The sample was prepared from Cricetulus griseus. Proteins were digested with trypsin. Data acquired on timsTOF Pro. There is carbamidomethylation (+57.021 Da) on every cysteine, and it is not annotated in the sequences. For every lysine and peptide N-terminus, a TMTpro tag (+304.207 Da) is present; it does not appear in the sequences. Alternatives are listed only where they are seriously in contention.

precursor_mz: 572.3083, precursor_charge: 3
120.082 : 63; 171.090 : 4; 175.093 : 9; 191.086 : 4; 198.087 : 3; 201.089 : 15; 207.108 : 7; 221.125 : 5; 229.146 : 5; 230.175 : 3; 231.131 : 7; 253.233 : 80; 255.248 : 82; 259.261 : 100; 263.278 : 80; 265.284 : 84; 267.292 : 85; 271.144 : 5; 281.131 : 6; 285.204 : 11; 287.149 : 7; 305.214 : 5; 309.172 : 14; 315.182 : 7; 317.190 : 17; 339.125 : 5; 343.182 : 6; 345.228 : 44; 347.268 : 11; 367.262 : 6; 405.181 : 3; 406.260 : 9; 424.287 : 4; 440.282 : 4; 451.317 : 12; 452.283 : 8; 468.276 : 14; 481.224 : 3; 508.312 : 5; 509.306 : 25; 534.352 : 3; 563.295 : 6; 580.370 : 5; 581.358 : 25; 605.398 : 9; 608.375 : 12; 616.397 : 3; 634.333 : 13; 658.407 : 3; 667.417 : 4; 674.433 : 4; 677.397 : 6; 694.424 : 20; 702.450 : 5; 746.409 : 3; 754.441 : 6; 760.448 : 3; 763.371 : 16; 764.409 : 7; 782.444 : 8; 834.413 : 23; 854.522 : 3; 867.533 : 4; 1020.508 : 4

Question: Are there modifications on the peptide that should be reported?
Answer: The answer is no.

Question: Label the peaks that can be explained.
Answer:
Imm-F 120.082
tag ion 305.214
y3 345.228
a1 424.287
b1 452.283
b2 509.306
y5 563.295
a3 580.370
b3 608.375
y6 634.333
b4-H2O 677.397
a5 754.441
y7 763.371
b5 782.444
y8 834.413
y10 1020.508

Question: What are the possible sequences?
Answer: FGVSSVAEAMSLGR
Chance of being right: 99%
Other possibilities: none found